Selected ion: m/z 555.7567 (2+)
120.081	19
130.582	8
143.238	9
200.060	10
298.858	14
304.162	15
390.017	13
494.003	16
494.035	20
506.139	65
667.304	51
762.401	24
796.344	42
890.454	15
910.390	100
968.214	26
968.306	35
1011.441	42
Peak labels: imm(F) 120.081; y2 304.162; y5 667.304; y6 796.344; y7 910.390; y8 1011.441
Possible peptides:
1. VTNESFEER (confidence 0.99)
Elemental formula: C46H71N13O19; Theoretical neutral mass: 1109.4989 Da; Intensity explained: 51%; Bonds covered: 5 of 8; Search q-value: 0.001; Source protein: Alpha/beta hydrolase family protein (SS50377_10511, V6LYG3); Protein's organism: Spironucleus salmonicida; Stretches of unproven order: S5-E7, E8-R9

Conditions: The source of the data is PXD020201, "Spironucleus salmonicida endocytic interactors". Species sampled: Spironucleus salmonicida. Experimental condition: extract: native anti-HA co-immunoprecipitation eluate. The proteins were cleaved with trypsin. The spectra were recorded on Orbitrap Fusion Lumos.